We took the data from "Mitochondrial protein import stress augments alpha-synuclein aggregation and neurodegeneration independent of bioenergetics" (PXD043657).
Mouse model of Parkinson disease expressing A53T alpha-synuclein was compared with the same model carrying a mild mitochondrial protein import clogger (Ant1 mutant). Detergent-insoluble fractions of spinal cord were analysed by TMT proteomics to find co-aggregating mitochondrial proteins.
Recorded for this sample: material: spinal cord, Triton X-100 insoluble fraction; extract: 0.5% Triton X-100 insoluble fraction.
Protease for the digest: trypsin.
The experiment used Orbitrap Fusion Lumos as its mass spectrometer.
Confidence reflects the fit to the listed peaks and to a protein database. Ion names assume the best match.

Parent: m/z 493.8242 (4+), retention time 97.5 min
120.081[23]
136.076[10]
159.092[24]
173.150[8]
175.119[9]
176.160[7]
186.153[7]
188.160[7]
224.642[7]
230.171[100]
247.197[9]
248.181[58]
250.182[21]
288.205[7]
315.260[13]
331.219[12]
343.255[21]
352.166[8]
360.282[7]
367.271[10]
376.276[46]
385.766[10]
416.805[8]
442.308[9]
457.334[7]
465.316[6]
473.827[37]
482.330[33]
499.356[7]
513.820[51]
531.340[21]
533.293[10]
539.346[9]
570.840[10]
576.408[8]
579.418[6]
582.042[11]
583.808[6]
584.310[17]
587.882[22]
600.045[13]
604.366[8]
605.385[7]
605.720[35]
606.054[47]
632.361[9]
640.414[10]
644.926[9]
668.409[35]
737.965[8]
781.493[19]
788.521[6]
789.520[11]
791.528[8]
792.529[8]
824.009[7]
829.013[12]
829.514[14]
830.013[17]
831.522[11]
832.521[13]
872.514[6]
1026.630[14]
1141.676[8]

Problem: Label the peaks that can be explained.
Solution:
  376.276 y1 +K[TMT6plex]
  367.271 y2²⁺ +K[TMT6plex]
  416.805 y3²⁺ +V
  473.827 y4²⁺ +N
  531.340 y5²⁺ +D
  587.882 y6²⁺ +L
  343.255 b1 +[TMT6plex]-L
  499.356 b2 +R
  250.182 b2²⁺
  1026.630 b6
  513.820 b6²⁺
  570.840 b7²⁺ +N
  465.316 y4-NH3²⁺
  482.330 b2-NH3
  668.409 b3-NH3
  781.493 b4-NH3
  315.260 a1
  159.092 W immonium
  230.171 cleaved tag

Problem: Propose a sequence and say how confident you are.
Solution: {"[TMT6plex]-LRWLLDNVK[TMT6plex]K[TMT6plex]": 0.99}